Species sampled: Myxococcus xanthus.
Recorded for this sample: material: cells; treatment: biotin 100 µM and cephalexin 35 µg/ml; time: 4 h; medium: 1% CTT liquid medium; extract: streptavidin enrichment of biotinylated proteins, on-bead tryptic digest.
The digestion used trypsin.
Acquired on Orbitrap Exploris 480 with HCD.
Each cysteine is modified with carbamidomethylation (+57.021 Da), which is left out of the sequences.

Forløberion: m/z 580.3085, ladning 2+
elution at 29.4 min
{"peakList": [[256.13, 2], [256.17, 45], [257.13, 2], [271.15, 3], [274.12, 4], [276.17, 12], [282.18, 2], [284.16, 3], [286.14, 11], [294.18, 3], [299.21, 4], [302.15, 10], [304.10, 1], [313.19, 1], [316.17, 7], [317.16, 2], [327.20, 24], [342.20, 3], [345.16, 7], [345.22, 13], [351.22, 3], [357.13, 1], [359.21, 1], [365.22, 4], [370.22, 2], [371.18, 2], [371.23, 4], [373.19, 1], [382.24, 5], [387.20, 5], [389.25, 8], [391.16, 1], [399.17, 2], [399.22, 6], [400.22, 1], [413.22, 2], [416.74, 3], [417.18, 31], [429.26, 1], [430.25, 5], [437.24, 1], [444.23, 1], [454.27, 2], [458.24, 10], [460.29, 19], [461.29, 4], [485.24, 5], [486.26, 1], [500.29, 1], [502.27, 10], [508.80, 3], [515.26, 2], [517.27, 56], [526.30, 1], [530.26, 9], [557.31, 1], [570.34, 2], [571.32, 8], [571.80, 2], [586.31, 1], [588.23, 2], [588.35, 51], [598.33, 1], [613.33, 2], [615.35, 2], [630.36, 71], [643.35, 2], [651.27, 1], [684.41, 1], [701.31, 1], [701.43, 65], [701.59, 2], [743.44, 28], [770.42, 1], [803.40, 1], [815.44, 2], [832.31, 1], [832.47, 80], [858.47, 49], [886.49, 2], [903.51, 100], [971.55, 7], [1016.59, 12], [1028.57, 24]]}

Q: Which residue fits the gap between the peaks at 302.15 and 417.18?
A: That is a gap of 115.03, so it matches aspartate (D) (residue mass 115.03).

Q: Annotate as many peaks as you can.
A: 345.22 (y3) | 517.27 (y5) | 630.36 (y6) | 743.44 (y7) | 858.47 (y8) | 971.55 (y9) | 1028.57 (y10) | 302.15 (b3) | 417.18 (b4) | 530.26 (b5) | 643.35 (b6) | 613.33 (y6-NH3) | 399.17 (b4-H2O) | 502.27 (a5) | 615.35 (a6) | 286.14 (int. GLD) | 399.22 (int. GLDI)

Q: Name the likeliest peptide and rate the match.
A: MGLDILGDAVR, very high, 99%
Apparently also in the isolation window: AAIAMIQALTR [z=2] - 256.17 (b3) | 276.17 (y2) | 327.20 (b4) | 389.25 (y3) | 458.24 (b5) | 588.35 (y5) | 701.43 (y6) | 770.42 (b8) | 832.47 (y7) | 903.51 (y8) | 1016.59 (y9)